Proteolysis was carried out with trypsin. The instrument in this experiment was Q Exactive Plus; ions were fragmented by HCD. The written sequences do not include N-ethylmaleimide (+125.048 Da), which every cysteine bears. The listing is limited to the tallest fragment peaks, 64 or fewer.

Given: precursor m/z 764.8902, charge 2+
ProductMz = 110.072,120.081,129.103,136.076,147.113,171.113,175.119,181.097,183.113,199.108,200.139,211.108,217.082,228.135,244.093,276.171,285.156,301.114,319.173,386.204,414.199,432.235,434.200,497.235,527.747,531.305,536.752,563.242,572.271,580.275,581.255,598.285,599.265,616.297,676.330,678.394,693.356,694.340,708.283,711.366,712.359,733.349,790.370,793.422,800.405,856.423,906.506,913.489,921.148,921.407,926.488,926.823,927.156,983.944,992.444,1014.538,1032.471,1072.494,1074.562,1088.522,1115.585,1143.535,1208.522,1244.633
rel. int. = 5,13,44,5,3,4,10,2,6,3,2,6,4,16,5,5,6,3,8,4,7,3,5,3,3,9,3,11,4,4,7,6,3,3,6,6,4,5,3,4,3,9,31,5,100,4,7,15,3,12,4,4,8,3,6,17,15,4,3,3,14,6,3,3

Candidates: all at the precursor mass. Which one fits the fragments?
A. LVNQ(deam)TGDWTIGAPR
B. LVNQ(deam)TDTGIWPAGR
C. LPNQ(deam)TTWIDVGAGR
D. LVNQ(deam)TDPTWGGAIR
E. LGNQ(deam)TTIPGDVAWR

Answer: E

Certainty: firm
Ions assigned:
y7: 800.405
y9: 1014.538
y8: 913.489
y10: 1115.585
y1: 175.119
y4: 531.305
b4: 414.199
b6-H2O: 598.285
b3: 285.156
b7-H2O: 711.366
a4: 386.204
b2: 171.113
b5-H2O: 497.235
b7-NH3: 712.359
y3: 432.235
GNQ(deam) internal: 301.114
y11: 1244.633
b6-NH3: 599.265
b6: 616.297